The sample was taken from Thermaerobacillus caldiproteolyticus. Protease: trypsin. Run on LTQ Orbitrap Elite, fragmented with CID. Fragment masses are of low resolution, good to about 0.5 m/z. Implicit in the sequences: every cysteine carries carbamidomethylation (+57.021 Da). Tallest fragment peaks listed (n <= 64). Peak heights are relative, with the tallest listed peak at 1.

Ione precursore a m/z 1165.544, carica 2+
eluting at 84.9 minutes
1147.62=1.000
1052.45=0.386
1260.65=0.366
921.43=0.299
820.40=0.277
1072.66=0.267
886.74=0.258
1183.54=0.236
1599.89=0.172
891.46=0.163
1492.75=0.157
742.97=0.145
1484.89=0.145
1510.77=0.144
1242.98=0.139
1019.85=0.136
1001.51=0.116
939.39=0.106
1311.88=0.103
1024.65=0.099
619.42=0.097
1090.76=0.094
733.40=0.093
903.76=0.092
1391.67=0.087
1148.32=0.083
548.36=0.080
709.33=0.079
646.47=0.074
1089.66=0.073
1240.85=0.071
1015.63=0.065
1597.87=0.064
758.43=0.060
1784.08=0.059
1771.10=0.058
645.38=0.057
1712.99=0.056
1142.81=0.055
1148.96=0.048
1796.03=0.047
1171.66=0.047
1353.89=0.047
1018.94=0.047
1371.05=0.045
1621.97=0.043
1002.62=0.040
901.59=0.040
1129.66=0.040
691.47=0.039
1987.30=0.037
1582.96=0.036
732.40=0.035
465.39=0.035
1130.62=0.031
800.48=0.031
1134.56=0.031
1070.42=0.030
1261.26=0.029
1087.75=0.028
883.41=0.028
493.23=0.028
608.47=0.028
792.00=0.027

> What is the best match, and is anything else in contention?
1. [Gln->pyro-Glu]-QGNPLDTETMIGAQASSEQLEK, probability 0.99

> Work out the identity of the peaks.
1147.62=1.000 [y(11)]
1052.45=0.386 [b(10)-H2O]
1260.65=0.366 [y(12)]
921.43=0.299 [b(9)-H2O]
820.40=0.277 [y(7) or b(8)-H2O]
1072.66=0.267 [y(20)-H2O++ or y(10)-H2O]
886.74=0.258 [n/a]
1183.54=0.236 [b(11)]
1599.89=0.172 [n/a]
891.46=0.163 [y(8)]
1492.75=0.157 [y(14)]
742.97=0.145 [n/a]
1484.89=0.145 [n/a]
1510.77=0.144 [b(15)]
1242.98=0.139 [n/a]
1019.85=0.136 [n/a]
1001.51=0.116 [y(9)-H2O]
939.39=0.106 [b(9)]
1311.88=0.103 [n/a]
1024.65=0.099 [y(19)++]
619.42=0.097 [n/a]
1090.76=0.094 [n/a]
733.40=0.093 [y(6)]
903.76=0.092 [n/a]
1391.67=0.087 [y(13)]
1148.32=0.083 [n/a]
548.36=0.080 [n/a]
709.33=0.079 [b(7)]
646.47=0.074 [y(5)]
1089.66=0.073 [n/a]
1240.85=0.071 [n/a]
1015.63=0.065 [y(19)-H2O++]
1597.87=0.064 [b(16)]
758.43=0.060 [n/a]
1784.08=0.059 [n/a]
1771.10=0.058 [n/a]
645.38=0.057 [n/a]
1712.99=0.056 [n/a]
1142.81=0.055 [n/a]
1148.96=0.048 [n/a]
1796.03=0.047 [n/a]
1171.66=0.047 [n/a]
1353.89=0.047 [n/a]
1018.94=0.047 [n/a]
1371.05=0.045 [n/a]
1621.97=0.043 [n/a]
1002.62=0.040 [y(9)-H2O isotope]
901.59=0.040 [n/a]
1129.66=0.040 [y(11)-H2O]
691.47=0.039 [b(7)-H2O]
1987.30=0.037 [n/a]
1582.96=0.036 [n/a]
732.40=0.035 [n/a]
465.39=0.035 [a(5)]
1130.62=0.031 [n/a]
800.48=0.031 [n/a]
1134.56=0.031 [n/a]
1070.42=0.030 [b(10)]
1261.26=0.029 [n/a]
1087.75=0.028 [n/a]
883.41=0.028 [n/a]
493.23=0.028 [b(5)]
608.47=0.028 [b(6)]
792.00=0.027 [n/a]